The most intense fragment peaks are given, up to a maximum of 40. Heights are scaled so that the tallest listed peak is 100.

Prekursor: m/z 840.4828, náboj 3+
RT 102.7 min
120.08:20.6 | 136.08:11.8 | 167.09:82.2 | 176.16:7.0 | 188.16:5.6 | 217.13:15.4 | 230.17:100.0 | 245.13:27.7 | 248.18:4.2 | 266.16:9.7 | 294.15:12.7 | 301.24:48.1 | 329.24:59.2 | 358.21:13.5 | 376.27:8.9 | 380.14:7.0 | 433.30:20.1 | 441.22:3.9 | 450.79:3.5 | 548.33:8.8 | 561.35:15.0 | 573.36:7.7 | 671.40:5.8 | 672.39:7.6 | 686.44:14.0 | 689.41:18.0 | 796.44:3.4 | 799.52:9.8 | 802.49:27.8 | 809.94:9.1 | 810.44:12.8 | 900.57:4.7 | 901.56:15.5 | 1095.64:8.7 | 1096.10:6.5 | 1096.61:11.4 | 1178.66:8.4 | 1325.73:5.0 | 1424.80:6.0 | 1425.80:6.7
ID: (+229.16)-VPFILTYDFVH(+57.02)VIQQGK(+229.16) (90%)
PTMs: a TMT 6/10/11-plex tag on the N-terminus, carbamidomethylation on H11 and a TMT 6/10/11-plex tag on K17; Molecular formula: C115[13C]8H189N25[15N]2O29; Precursor mass error: -3.5 ppm; Explained intensity: 84%; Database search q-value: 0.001; Order not fixed by the main ion series: P2-F3, Y7-D8
Fragment annotation: cleaved tag 230.17, b1 329.24, a1 301.24, y5 802.49, internal-PF 245.13, immonium F 120.08, y2 433.30, y4 689.41, y6 901.56, internal-PF-CO 217.13, y3 561.35, b4 686.44, internal-PFI 358.21, y11++ 810.44, internal-VH(+57.02) 294.15, immonium Y 136.08, y16++ isotope 1096.61, b5 799.52, internal-VH(+57.02)-CO 266.16, b11++ 809.94, y1 376.27, y7++ 548.33, y7 1095.64, b8 1178.66, b3 573.36, y4-NH3 672.39, internal-TYD 380.14, b10 isotope 1425.80, y16++ 1096.10, b10 1424.80, y9++ 671.40, b9 1325.73, b6 900.57, internal-FVH(+57.02) 441.22

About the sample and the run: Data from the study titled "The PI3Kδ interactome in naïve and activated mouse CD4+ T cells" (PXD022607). Sample from Mus musculus. Sample details: material: CD4+ T cell blasts; extract: streptavidin affinity purification; mixed: p110δ-AviTag vs control pull-down, unstimulated vs TCR-stimulated. The proteins underwent trypsin digestion. Instrument and fragmentation method: Q Exactive Plus, HCD.